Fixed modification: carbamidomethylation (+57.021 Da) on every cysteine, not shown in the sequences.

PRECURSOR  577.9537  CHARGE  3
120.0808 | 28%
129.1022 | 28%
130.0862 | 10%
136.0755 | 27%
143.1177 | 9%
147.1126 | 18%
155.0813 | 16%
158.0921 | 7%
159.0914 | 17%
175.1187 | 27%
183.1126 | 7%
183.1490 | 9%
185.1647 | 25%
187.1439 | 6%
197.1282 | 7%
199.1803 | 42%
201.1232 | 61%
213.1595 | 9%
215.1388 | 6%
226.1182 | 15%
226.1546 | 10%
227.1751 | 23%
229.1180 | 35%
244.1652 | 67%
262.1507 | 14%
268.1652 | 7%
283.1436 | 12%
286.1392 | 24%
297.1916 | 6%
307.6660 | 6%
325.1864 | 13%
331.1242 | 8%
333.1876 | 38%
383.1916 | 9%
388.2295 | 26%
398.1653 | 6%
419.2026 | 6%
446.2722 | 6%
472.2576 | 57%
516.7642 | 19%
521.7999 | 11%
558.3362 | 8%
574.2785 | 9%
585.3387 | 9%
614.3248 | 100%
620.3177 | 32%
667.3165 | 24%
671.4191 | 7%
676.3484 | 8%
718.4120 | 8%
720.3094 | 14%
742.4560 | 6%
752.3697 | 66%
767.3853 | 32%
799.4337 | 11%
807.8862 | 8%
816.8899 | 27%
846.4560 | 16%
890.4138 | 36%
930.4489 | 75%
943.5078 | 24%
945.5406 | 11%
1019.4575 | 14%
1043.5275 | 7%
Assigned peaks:
y1	175.1187
y4	388.2295
y6	614.3248
y6²⁺	307.6660
y9²⁺	516.7642
y10²⁺	574.2785
y11²⁺	667.3165
y13²⁺	752.3697
y14²⁺	816.8899
b2	229.1180
b3	286.1392
y1-NH3	158.0921
y14-H2O²⁺	807.8862
a2	201.1232
PEGV internal	383.1916
DRF internal	419.2026
Imm-F	120.0808
Imm-W	159.0914
Peptide: VEGLWDRFDPEGVGR
Confidence in the match: very high
PTMs: none; Chemical formula: C77H114N22O24; Matched intensity: 37%; Backbone bonds with an ion: 9 of 14; From protein: Uncharacterized protein (COPRO5265_0087, B5Y6R1); Protein's organism: Coprothermobacter proteolyticus; Observed mass: 1730.839 Da; Order not fixed by the main ion series: R7-D9, P10-E11, G12-G14

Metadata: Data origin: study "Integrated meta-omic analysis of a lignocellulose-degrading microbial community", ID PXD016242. Sample details: organism: SEM1b microbial consortium (Ruminiclostridium thermocellum, Coprothermobacter proteolyticus, Methanothermobacter thermautotrophicus and others); material: cells from culture; medium: spruce cellulose medium; time: 13 h. The peptides come from proteins digested with trypsin. Setup: Q Exactive, HCD.